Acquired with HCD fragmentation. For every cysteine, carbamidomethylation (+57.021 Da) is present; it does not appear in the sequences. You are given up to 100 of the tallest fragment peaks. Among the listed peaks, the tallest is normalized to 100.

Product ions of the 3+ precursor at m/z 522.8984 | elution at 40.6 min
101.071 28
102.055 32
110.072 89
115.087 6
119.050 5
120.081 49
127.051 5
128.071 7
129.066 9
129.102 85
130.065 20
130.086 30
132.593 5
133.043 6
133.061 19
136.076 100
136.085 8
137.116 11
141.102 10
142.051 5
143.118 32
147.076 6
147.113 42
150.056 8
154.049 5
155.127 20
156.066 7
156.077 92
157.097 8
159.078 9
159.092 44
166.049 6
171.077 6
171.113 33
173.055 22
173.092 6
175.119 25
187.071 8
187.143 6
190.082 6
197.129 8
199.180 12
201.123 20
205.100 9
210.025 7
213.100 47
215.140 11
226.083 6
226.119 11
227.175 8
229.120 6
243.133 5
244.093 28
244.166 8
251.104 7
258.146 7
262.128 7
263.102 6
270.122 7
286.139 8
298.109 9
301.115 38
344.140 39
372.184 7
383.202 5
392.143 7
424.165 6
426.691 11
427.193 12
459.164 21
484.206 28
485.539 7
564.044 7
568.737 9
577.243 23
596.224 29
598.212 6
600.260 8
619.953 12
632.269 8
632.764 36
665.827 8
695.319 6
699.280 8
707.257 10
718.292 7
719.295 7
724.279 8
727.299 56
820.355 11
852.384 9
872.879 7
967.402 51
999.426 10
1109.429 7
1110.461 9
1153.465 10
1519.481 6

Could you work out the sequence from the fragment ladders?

The precursor sits at m/z 522.8984 with charge 3+, so the neutral mass is 1565.673 Da.

y ladder, read from the C-terminal end, beginning with water plus a proton (19.018):
y1 156.077: +137.059 = H
y2 213.100: +57.023 = G
y3 344.140: +131.040 = M
y4 459.164: +115.024 = D
y5 596.224: +137.060 = H
y6 724.279: +128.055 = Q
y7 852.384: +128.105 = K
y8 967.402: +115.018 = D
Spacing between the final y ion and MH+: 599.28 = an unassigned stretch

Reading from the N-terminal end, the b series starts at a proton (1.007):
b2 171.113: +170.106 = a gap that may be A + V, or G + L/I (this step gives no order)
b3 286.139: +115.026 = D

Joining the ladders at b 286.139 and y 967.402: 314.15 = a gap that may be Q + W (this step gives no order)

These singly charged ions give only part of the sequence: [gap 170.106]D[gap 314.15]DKQHDMGH.

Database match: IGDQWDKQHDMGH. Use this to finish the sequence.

170.106 Da is IG, whose residues add up to 170.106.
314.15 Da is QW, whose residues add up to 314.138.
Calculated mass 1565.668 Da; observed 1565.673 Da.

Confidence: confident
Identified fragments: 156.077 y(1) | 213.100 y(2) | 344.140 y(3) | 459.164 y(4) | 596.224 y(5) | 724.279 y(6) | 852.384 y(7) | 426.691 y(7)^2 | 967.402 y(8) | 484.206 y(8)^2 | 577.243 y(9)^2 | 727.299 y(12)^2 | 171.113 b(2) | 286.139 b(3) | 707.257 y(6)-17 | 568.737 y(9)-17^2 | 632.269 y(10)-18^2 | 632.764 y(10)-17^2 | 718.292 y(12)-18^2 | 143.118 a(2) | 258.146 a(3) | 173.055 int(GD) | 244.093 int(DQ) | 301.115 int(GDQ) | 101.071 immonium Q | 110.072 immonium H | 159.092 immonium W | 427.193 y(7)^2 iso1